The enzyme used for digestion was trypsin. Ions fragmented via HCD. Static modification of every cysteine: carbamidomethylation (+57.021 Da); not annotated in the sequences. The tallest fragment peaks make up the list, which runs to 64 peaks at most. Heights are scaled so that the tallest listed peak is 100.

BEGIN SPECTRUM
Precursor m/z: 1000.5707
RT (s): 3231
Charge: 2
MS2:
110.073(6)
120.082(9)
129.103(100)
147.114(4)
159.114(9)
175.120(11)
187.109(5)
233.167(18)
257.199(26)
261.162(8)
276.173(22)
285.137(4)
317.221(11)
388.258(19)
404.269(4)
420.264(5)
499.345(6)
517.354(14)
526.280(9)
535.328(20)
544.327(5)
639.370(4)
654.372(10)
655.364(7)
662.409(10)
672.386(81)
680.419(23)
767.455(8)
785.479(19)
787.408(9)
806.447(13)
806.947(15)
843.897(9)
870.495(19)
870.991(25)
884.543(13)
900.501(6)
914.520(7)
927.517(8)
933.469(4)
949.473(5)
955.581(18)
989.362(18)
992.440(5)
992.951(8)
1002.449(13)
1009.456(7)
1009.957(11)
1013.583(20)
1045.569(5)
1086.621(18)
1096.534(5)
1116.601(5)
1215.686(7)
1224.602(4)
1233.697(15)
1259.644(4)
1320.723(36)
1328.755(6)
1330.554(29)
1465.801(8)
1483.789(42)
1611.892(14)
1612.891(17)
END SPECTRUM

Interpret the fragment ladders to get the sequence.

Precursor m/z 1000.5707, charge 2+, neutral mass 1999.127 Da.

y series from the C-terminal end, starting value H2O + H+ (19.018):
y1 147.114: +128.096 = K
y3 317.221: +170.107 = tentatively A + V, or G + L/I, order unknown
y4 388.258: +71.037 = A
y5 535.328: +147.070 = F
y6 672.386: +137.058 = H
y7 785.479: +113.093 = L/I
y8 884.543: +99.064 = V
y9 955.581: +71.038 = A
y10 1086.621: +131.040 = M
y11 1233.697: +147.076 = F
y12 1320.723: +87.026 = S
y13 1483.789: +163.066 = Y
y14 1611.892: +128.103 = K
The last y ion falls 388.24 short of MH+, which corresponds to a stretch of undetermined residues

b ladder, starting at 1.007 for a proton, read from the N-terminus:
b2 261.162: +260.155 = tentatively F + L/I, order unknown
b4 517.354: +256.192 = possibly K + K
b5 680.419: +163.065 = Y
b6 767.455: +87.036 = S
b7 914.520: +147.065 = F
b8 1045.569: +131.049 = M
b9 1116.601: +71.032 = A
b11 1328.755: +212.154 = tentatively L/I + V, order unknown
b13 1612.891: +284.136 = tentatively F + H, order unknown

Between the cleavages of b 261.162 and y 1611.892, by the precursor mass: 128.09 = K

These singly charged ions give only part of the sequence: [gap 260.155]KKYSFMAVLHFA[gap 170.107]K. I and L are not distinguished.

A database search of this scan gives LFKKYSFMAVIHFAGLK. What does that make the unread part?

Gap 260.155 -> LF (260.152)
Gap 170.107 -> GL (170.106)
The peptide's calculated mass is 1999.112 Da.

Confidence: 0.99
Fragment matches:
imm H: 110.073
imm F: 120.082
y1-H2O: 129.103
y1: 147.114
a2: 233.167
internal KK: 257.199
b2: 261.162
internal FK: 276.173
internal HF: 285.137
y3: 317.221
y4: 388.258
internal FKK: 404.269
internal KKY: 420.264
b4-H2O: 499.345
b4: 517.354
y5: 535.328
y6-NH3: 655.364
b5-H2O: 662.409
y6: 672.386
b5: 680.419
b6: 767.455
y7: 785.479
y14^2+: 806.447
b13^2+: 806.947
y15^2+: 870.495
y15^2+ isotope: 870.991
y8: 884.543
b7: 914.520
b16^2+: 927.517
y9: 955.581
b8: 1045.569
y10: 1086.621
b9: 1116.601
y11: 1233.697
y12: 1320.723
b11: 1328.755
y13: 1483.789
y14: 1611.892
b13: 1612.891